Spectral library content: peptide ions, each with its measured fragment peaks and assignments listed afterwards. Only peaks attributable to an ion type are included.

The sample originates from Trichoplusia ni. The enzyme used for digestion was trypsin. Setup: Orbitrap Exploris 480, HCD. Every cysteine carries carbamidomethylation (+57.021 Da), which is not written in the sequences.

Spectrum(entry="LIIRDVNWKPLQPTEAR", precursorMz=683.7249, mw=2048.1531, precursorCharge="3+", peakList=[(159.093, 23, "immonium W"), (175.120, 6, "y1"), (183.151, 9, "internal-PL-CO"), (199.182, 10, "a2"), (211.146, 7, "internal-PL"), (227.176, 4, "b2"), (246.159, 12, "y2"), (315.184, 5, "internal-WK"), (339.205, 10, "internal-PLQ"), (456.255, 13, "y8++"), (520.303, 4, "y9++"), (561.330, 7, "b9-NH3++"), (573.303, 44, "y5"), (618.372, 6, "b10++"), (701.362, 12, "y6"), (710.459, 6, "b6"), (814.449, 8, "y7"), (824.505, 40, "b7"), (894.483, 4, "y8-NH3"), (911.500, 100, "y8"), (982.589, 33, "a8"), (1010.586, 32, "b8"), (1138.678, 24, "b9")])
How sure: 99%

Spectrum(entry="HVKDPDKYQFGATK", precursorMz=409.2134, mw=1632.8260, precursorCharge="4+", peakList=[(120.082, 78, "immonium F"), (129.067, 6, "internal-GA"), (129.103, 100, "y1-H2O"), (130.087, 37, "y1-NH3"), (136.077, 72, "immonium Y"), (147.114, 38, "y1"), (185.093, 8, "internal-DP-CO"), (205.098, 6, "internal-FG"), (209.141, 53, "a2"), (213.088, 8, "internal-DP"), (230.115, 7, "internal-GAT"), (230.151, 11, "y2-H2O"), (231.628, 30, "b4-H2O++"), (237.136, 56, "b2"), (240.633, 84, "b4++"), (244.131, 9, "internal-KD"), (248.162, 34, "y2"), (276.136, 5, "internal-QF"), (289.160, 5, "b5++"), (319.200, 13, "y3"), (341.181, 12, "internal-KDP"), (343.200, 6, "internal-VKD"), (346.674, 10, "b6++"), (358.211, 7, "y4-H2O"), (365.233, 5, "b3"), (376.221, 57, "y4"), (385.535, 12, "y10+++"), (404.959, 8, "precursor-NH3++++"), (462.250, 11, "b4-H2O"), (480.260, 20, "b4"), (483.250, 8, "b8-H2O++"), (492.255, 7, "b8++"), (523.291, 28, "y5"), (529.273, 10, "y9++"), (556.284, 10, "b9++"), (569.288, 7, "y10-NH3++"), (577.799, 14, "y10++"), (634.324, 11, "y6-NH3"), (651.349, 6, "y6"), (692.342, 7, "b6"), (779.377, 6, "internal-PDKYQF"), (814.415, 13, "y7"), (1057.538, 5, "y9")])
How sure: 99%

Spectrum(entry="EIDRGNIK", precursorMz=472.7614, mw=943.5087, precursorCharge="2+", peakList=[(129.103, 100, "y1-H2O"), (130.087, 63, "y1-NH3"), (147.114, 78, "y1"), (215.140, 44, "a2"), (260.198, 37, "y2"), (374.243, 12, "y3"), (408.243, 10, "y7++"), (443.202, 9, "internal-DRGN"), (463.760, 50, "precursor-H2O++"), (496.252, 7, "b4-H2O"), (514.267, 14, "b4"), (553.277, 7, "b5-H2O"), (587.369, 10, "y5"), (657.337, 18, "a6"), (667.322, 49, "b6-H2O"), (685.326, 100, "b6"), (702.395, 28, "y6"), (770.420, 90, "a7"), (780.406, 12, "b7-H2O"), (798.416, 29, "b7"), (815.480, 13, "y7")])
How sure: 99%

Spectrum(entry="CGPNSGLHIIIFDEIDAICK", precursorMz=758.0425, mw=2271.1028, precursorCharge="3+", peakList=[(120.082, 34, "immonium F"), (127.051, 37, "internal-SG-H2O"), (129.103, 36, "y1-H2O"), (133.044, 50, "a1"), (145.062, 20, "internal-SG"), (190.066, 31, "a2"), (218.061, 45, "b2"), (245.079, 12, "internal-DE"), (289.136, 18, "y2-H2O"), (307.145, 83, "y2"), (403.673, 20, "b8-NH3++"), (412.181, 100, "b8++"), (468.725, 61, "b9++"), (491.268, 33, "y4"), (505.230, 15, "internal-IFDE"), (525.266, 27, "b10++"), (606.298, 73, "y5"), (719.385, 40, "y6"), (806.335, 19, "b8-NH3"), (823.360, 35, "b8"), (848.426, 21, "y7"), (919.423, 17, "b9-NH3"), (963.455, 57, "y8"), (1110.526, 50, "y9"), (1223.605, 32, "y10"), (1336.699, 39, "y11")])
How sure: 99%